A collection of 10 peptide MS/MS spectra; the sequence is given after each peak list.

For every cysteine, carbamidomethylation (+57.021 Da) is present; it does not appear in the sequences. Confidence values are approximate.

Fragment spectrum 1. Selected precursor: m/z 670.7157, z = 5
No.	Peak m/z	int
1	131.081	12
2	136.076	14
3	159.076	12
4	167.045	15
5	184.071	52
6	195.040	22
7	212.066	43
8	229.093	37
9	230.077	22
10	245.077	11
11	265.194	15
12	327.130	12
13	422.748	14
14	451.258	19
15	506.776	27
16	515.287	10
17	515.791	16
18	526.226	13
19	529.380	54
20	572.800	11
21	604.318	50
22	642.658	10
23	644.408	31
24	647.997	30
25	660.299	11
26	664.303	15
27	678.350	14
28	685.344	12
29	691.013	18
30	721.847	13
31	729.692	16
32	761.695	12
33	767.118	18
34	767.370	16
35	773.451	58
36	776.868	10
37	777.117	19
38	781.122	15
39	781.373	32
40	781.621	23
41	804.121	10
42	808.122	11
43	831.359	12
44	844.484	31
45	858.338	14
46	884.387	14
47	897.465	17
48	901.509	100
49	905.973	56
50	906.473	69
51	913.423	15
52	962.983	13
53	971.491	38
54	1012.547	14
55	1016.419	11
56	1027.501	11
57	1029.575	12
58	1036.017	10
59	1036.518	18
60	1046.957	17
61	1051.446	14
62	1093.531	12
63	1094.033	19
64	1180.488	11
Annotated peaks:
  529.380 y_4
  265.194 y_4^2+
  644.408 y_5
  773.451 y_6
  844.484 y_7
  422.748 y_7^2+
  901.509 y_8
  451.258 y_8^2+
  1029.575 y_9
  515.287 y_9^2+
  572.800 y_10^2+
  678.350 y_12^2+
  905.973 y_16^2+
  604.318 y_16^3+
  971.491 y_17^2+
  647.997 y_17^3+
  1036.017 y_18^2+
  691.013 y_18^3+
  1093.531 y_19^2+
  767.370 y_20^3+
  229.093 b_2
  1012.547 y_9-NH3
  506.776 y_9-NH3^2+
  897.465 y_16-NH3^2+
  962.983 y_17-NH3^2+
  1027.501 y_18-NH3^2+
  212.066 b_2-NH3
  131.081 int. SA-CO
  159.076 int. SA
  230.077 int. ND
  245.077 int. DE
  327.130 int. PND
  136.076 immonium Y
  906.473 y_16^2+ M+1
  1036.518 y_18^2+ M+1
  1094.033 y_19^2+ M+1
ID: NNGYERSASANDEMGERLPNDQGAEDLRIK, 90%
Precursor error: +1.0 ppm; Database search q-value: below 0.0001

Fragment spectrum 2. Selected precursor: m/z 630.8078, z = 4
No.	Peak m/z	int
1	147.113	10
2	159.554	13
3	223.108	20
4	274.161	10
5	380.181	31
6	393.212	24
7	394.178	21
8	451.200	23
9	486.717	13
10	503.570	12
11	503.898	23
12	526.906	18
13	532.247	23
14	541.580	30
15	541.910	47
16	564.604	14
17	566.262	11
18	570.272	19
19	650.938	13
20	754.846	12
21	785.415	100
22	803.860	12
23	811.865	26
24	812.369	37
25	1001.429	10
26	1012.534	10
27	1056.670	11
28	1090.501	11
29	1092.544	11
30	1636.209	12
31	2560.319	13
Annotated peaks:
  147.113 y_1
  785.415 y_7
  393.212 y_7^2+
  1012.534 y_9
  394.178 b_7^2+
  451.200 b_8^2+
  486.717 b_9^2+
  754.846 b_13^2+
  503.570 b_13^3+
  811.865 b_14^2+
  541.580 b_14^3+
  223.108 a_2
  812.369 b_14^2+ M+1
ID: SYARDGHNAWVHNNIPGLNQEK, 90%
Precursor error: -1.3 ppm; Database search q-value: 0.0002

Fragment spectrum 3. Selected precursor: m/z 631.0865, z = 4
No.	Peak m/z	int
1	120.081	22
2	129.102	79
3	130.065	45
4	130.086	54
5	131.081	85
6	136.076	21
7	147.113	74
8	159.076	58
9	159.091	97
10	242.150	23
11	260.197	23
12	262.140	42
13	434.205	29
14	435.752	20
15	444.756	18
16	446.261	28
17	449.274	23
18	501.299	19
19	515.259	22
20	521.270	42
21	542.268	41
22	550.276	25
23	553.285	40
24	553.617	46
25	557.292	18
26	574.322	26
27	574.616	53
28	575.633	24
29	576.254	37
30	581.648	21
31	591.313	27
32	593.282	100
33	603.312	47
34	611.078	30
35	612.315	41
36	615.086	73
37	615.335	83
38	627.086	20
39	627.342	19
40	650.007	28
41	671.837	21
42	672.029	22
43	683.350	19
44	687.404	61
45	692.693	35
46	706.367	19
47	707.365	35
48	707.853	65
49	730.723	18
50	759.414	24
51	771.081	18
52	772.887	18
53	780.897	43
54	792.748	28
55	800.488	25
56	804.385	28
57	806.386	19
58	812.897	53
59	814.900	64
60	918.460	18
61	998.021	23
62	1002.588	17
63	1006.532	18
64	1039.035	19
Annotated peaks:
  147.113 y_1
  262.140 y_2
  446.261 y_4
  574.322 y_5
  687.404 y_6
  800.488 y_7
  449.274 y_8^2+
  434.205 b_9^3+
  812.897 b_12^2+
  542.268 b_12^3+
  574.616 b_13^3+
  612.315 b_14^3+
  650.007 b_15^3+
  692.693 b_16^3+
  129.102 y_1-H2O
  130.086 y_1-NH3
  557.292 y_5-NH3
  804.385 b_12-NH3^2+
  615.086 precursor-CH4SO^4+
  120.081 immonium F
  136.076 immonium Y
  615.335 precursor-CH4SO^4+ M+1
ID: VM[+15.9949]CFYRRRDLPNPLIQLADK, 90%
Precursor error: +3.0 ppm; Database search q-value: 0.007

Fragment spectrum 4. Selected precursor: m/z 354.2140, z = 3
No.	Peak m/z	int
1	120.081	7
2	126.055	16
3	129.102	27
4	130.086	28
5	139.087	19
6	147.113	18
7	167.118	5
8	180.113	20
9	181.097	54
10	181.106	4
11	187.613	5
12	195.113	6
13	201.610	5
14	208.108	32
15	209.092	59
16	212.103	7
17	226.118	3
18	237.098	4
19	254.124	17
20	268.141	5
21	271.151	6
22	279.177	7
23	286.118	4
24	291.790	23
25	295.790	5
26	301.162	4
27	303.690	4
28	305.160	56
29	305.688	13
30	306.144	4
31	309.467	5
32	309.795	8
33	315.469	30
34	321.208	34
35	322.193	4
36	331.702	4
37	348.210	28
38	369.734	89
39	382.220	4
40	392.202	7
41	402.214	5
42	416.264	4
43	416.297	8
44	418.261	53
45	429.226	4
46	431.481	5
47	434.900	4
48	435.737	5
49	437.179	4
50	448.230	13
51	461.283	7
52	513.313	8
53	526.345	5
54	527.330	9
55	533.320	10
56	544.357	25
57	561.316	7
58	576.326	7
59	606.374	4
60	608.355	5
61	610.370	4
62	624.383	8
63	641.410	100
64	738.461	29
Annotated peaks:
  147.113 y_1
  416.297 y_3
  544.357 y_4
  641.410 y_5
  321.208 y_5^2+
  738.461 y_6
  369.734 y_6^2+
  418.261 y_7^2+
  279.177 y_7^3+
  226.118 b_2
  129.102 y_1-H2O
  130.086 y_1-NH3
  526.345 y_4-H2O
  527.330 y_4-NH3
  624.383 y_5-NH3
  208.108 b_2-H2O
  209.092 b_2-NH3
  305.160 b_3-H2O
  306.144 b_3-NH3
  402.214 b_4-H2O
  348.210 precursor-H2O^3+
  167.118 int. PP-CO
  195.113 int. PP
  382.220 int. PQR
  576.326 int. PPPQR
ID: QPPPPQRIK, 99%
Precursor error: +1.2 ppm; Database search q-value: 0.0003

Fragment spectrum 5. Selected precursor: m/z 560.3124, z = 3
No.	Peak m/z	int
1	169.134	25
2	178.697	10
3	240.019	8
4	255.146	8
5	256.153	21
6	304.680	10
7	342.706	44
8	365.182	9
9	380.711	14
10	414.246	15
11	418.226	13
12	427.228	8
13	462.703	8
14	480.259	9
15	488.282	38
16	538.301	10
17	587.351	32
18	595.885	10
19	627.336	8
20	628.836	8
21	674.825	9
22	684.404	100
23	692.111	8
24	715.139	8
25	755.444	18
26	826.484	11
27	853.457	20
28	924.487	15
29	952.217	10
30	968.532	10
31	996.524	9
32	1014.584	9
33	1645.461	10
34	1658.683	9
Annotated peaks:
  488.282 y_5
  587.351 y_6
  684.404 y_7
  342.706 y_7^2+
  755.444 y_8
  826.484 y_9
  414.246 b_4
  256.153 b_5^2+
  304.680 b_6^2+
  853.457 b_9
  427.228 b_9^2+
  924.487 b_10
  418.226 b_9-H2O^2+
  538.301 int. PVGGQV
ID: TRVGPPSTGAAPVGGQVK, 90%
Precursor error: -0.5 ppm; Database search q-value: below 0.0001

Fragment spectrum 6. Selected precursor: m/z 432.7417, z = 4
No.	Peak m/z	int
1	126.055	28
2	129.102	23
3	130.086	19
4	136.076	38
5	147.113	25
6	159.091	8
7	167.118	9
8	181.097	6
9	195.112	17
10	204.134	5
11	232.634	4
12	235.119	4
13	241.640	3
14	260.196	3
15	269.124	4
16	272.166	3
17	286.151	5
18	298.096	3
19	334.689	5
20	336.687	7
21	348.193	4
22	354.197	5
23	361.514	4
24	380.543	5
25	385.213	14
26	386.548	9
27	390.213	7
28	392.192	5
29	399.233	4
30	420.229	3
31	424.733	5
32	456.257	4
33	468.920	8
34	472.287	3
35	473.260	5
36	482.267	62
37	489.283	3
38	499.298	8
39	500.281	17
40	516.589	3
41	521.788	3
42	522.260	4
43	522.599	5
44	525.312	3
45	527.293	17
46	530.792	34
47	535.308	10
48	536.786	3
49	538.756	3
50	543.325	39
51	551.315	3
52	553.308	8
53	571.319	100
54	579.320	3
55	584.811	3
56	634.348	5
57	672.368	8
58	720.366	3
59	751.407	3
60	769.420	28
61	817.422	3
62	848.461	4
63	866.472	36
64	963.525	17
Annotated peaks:
  147.113 y_1
  260.196 y_2
  535.308 y_5
  672.368 y_6
  336.687 y_6^2+
  769.420 y_7
  385.213 y_7^2+
  866.472 y_8
  963.525 y_9
  482.267 y_9^2+
  530.792 y_10^2+
  354.197 y_10^3+
  579.320 y_11^2+
  386.548 y_11^3+
  286.151 b_2
  399.233 b_3
  500.281 b_4
  571.319 b_5
  334.689 b_6^2+
  129.102 y_1-H2O
  130.086 y_1-NH3
  751.407 y_7-H2O
  848.461 y_8-H2O
  424.733 y_8-H2O^2+
  473.260 y_9-H2O^2+
  521.788 y_10-H2O^2+
  269.124 b_2-NH3
  241.640 b_4-H2O^2+
  553.308 b_5-H2O
  472.287 a_4
  543.325 a_5
  167.118 int. PP-CO
  195.112 int. PP
  235.119 int. PH
ID: ERLTAPPPPPHTSSLK, 99%
Precursor error: +0.6 ppm; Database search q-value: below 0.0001

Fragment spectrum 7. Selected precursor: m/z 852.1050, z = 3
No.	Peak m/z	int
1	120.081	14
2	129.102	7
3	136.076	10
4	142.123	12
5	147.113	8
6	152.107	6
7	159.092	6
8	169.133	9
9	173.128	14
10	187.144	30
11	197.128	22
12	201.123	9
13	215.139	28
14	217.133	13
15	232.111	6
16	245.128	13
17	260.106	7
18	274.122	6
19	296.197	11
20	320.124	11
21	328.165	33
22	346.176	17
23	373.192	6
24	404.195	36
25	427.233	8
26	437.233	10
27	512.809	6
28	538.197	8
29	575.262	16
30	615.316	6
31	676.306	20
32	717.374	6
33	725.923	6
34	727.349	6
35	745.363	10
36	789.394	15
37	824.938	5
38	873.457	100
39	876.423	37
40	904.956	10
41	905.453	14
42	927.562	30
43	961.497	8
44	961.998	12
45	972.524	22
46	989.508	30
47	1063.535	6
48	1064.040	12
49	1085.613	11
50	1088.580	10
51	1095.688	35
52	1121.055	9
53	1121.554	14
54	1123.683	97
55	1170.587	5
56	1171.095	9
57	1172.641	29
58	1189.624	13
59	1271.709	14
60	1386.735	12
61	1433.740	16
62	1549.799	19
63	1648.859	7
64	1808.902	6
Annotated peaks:
  147.113 y_1
  873.457 y_7
  437.233 y_7^2+
  972.524 y_8
  1085.613 y_9
  1172.641 y_10
  1271.709 y_11
  1386.735 y_12
  1549.799 y_13
  1648.859 y_14
  824.938 y_14^2+
  1808.902 y_15
  904.956 y_15^2+
  961.497 y_16^2+
  1063.535 y_18^2+
  1121.055 y_19^2+
  1170.587 y_20^2+
  215.139 b_2
  129.102 y_1-H2O
  197.128 b_2-H2O
  296.197 b_3-H2O
  615.316 b_6-H2O
  187.144 a_2
  320.124 int. DGF
  373.192 int. LCV
  538.197 int. CVYD
  727.349 int. PGRTWE
  120.081 immonium F
  136.076 immonium Y
  159.092 immonium W
  905.453 y_15^2+ M+1
  961.998 y_16^2+ M+1
  1064.040 y_18^2+ M+1
  1121.554 y_19^2+ M+1
  1171.095 y_20^2+ M+1
ID: LTVDGFLCVYDVSLVPGRTWEK, 99%
Precursor error: -0.2 ppm; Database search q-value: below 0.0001

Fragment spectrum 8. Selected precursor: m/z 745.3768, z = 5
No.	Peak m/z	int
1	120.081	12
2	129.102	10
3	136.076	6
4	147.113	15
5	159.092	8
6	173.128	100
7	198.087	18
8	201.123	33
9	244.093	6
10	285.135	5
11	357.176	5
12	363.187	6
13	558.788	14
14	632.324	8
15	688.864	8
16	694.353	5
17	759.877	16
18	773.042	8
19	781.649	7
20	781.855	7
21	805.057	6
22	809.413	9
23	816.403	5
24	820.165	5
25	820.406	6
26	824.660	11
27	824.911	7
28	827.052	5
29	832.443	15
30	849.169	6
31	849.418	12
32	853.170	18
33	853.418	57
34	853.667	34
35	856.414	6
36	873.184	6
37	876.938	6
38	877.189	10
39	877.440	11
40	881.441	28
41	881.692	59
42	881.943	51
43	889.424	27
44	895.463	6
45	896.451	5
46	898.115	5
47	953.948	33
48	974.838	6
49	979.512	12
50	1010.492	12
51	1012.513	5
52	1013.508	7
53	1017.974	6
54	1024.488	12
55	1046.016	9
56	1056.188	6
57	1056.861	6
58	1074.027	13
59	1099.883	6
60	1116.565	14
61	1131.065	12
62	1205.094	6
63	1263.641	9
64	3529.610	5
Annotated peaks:
  147.113 y_1
  363.187 y_3
  832.443 y_7
  979.512 y_8
  1116.565 y_9
  558.788 y_9^2+
  1263.641 y_10
  632.324 y_10^2+
  688.864 y_11^2+
  1012.513 y_26^3+
  1056.188 y_27^3+
  201.123 b_2
  129.102 y_1-H2O
  173.128 a_2
  357.176 int. LNE
  120.081 immonium F
ID: SLLNEMNHVTTHRITAGEENVLFHFVQLESEK, 90%
Precursor error: -1.2 ppm; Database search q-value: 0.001

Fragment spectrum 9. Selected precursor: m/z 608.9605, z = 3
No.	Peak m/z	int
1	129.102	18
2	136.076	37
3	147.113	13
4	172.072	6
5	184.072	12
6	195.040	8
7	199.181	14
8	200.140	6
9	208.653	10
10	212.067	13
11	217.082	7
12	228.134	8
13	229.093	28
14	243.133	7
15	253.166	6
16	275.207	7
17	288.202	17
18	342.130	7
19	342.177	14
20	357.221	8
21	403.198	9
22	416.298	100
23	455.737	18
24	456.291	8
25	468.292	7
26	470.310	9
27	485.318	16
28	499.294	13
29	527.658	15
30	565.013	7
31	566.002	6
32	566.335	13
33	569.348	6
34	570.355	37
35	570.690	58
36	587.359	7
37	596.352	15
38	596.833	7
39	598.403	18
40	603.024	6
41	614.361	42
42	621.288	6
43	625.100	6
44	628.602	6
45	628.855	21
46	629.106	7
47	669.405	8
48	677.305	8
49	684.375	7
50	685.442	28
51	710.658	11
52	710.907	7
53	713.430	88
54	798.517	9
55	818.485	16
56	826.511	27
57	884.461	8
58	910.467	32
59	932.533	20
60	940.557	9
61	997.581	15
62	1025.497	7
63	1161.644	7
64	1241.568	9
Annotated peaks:
  147.113 y_1
  275.207 y_2
  569.348 y_4
  684.375 y_5
  910.467 y_7
  455.737 y_7^2+
  1025.497 y_8
  1241.568 y_10
  621.288 y_10^2+
  229.093 b_2
  342.177 b_3
  129.102 y_1-H2O
  212.067 b_2-NH3
ID: NNLIESEDPEDFFKK, 99%
Precursor error: +1.0 ppm; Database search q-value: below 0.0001

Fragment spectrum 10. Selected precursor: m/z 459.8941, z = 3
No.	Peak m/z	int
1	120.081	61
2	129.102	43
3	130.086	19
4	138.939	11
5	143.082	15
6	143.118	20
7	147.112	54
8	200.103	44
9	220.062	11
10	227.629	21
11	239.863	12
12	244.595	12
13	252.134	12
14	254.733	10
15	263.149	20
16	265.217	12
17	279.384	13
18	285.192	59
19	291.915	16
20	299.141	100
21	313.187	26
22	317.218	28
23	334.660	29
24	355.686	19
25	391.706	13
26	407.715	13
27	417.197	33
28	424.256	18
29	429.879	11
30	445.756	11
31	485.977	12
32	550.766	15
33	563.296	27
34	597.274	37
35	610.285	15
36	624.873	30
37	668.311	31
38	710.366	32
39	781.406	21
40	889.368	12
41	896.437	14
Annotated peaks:
  147.112 y_1
  563.296 y_4
  710.366 y_5
  355.686 y_5^2+
  781.406 y_6
  896.437 y_7
  597.274 b_5
  299.141 b_5^2+
  668.311 b_6
  334.660 b_6^2+
  550.766 b_9^2+
  129.102 y_1-H2O
  130.086 y_1-NH3
  120.081 immonium F
ID: HRSTDAFERMK, 99%
Precursor error: -1.0 ppm; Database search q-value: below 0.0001

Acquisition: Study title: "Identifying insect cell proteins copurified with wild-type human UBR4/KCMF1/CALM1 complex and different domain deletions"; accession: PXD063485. The sample material stems from Trichoplusia ni. Peptides were produced with trypsin as the protease. Note that the data were acquired on Orbitrap Exploris 480 with HCD fragmentation.